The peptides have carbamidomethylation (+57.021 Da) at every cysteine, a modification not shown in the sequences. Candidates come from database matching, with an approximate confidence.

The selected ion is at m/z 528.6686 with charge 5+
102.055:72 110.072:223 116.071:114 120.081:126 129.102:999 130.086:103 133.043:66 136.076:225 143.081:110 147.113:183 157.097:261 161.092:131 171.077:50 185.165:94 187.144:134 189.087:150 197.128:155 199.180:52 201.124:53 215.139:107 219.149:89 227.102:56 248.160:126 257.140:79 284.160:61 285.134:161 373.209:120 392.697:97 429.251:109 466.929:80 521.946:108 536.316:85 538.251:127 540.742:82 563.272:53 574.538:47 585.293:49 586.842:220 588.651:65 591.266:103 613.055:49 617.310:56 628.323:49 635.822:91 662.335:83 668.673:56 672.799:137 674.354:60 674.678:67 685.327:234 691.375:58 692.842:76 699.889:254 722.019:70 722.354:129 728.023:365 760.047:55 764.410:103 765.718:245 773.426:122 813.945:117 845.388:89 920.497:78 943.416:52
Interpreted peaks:
m/z 102.055: imm. E
m/z 110.072: imm. H
m/z 129.102: a2
m/z 130.086: y1-NH3
m/z 133.043: imm. C(cam)
m/z 147.113: y1
m/z 157.097: b2
m/z 161.092: internal ST-CO
m/z 171.077: internal ST-H2O
m/z 187.144: internal TL-CO
m/z 189.087: internal ST
m/z 197.128: internal TL-H2O
m/z 215.139: internal TL
m/z 227.102: internal EP
m/z 429.251: y7 2+
m/z 466.929: y12 3+
m/z 536.316: y9 2+
m/z 586.842: y10 2+
m/z 588.651: y15 3+
m/z 674.678: y17 3+
m/z 691.375: y12-NH3 2+
m/z 699.889: y12 2+
m/z 728.023: y18 3+
m/z 764.410: y13 2+
m/z 765.718: y19 3+
m/z 813.945: y14 2+
Candidate: GVSTLCEEHVEPETTLPARRTEK
ID confidence: 0.99
Molecular formula: C110H183N33O40S | Calculated mass: 2638.3021 Da | Precursor error: +1.7 ppm | Explained intensity: 56% | Cleavages seen: 12 of 22 | Protein: Lysine-rich nucleolar protein 1 (KNOP1, Q1ED39) | Location: 73-95 | Neutral mass: 2638.307 Da | Residues the ladder does not order: G1-V2, S3-T4, P12-E13, T15-L16, P17-E22

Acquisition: Biological source: Homo sapiens. Enzyme used for proteolysis: trypsin. Fragmented by HCD.